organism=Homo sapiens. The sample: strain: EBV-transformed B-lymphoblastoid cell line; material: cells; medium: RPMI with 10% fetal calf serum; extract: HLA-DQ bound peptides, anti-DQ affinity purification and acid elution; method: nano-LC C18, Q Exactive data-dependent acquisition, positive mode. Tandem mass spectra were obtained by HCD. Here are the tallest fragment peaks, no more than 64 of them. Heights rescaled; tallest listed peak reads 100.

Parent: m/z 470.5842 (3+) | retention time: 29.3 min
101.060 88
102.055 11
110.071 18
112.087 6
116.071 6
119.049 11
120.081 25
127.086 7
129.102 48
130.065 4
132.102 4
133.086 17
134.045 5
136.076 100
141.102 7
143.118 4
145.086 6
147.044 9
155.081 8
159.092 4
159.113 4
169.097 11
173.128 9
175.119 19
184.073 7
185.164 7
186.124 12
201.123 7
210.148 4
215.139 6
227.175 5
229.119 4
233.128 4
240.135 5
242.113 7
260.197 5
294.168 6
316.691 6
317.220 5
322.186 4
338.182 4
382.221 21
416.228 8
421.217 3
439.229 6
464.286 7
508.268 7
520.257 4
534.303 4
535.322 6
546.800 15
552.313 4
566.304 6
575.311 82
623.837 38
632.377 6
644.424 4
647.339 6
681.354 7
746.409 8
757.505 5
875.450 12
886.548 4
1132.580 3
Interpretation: YPGSIEVRWFR
Chance of being right: 99%
Could also be: none
PTMs: none
Formula: C67H96N18O16
Calculated monoisotopic mass: 1408.7252 Da
Bond coverage: 7 of 10
Annotation: {"175.12": "y1", "322.19": "y2", "508.27": "y3", "382.22": "y5 2+", "546.80": "y8 2+", "575.31": "y9 2+", "623.84": "y10 2+", "416.23": "y10 3+", "647.34": "y4-NH3", "746.41": "y5-NH3", "875.45": "y6-NH3", "1132.58": "y9-NH3", "566.30": "y9-H2O 2+", "233.13": "a2", "127.09": "int. PG-CO", "155.08": "int. PG", "173.13": "int. SI-CO", "201.12": "int. SI", "229.12": "int. EV", "242.11": "int. PGS", "102.06": "imm(E)", "112.09": "imm(R-NH3)", "120.08": "imm(F)", "136.08": "imm(Y)", "159.09": "imm(W)"}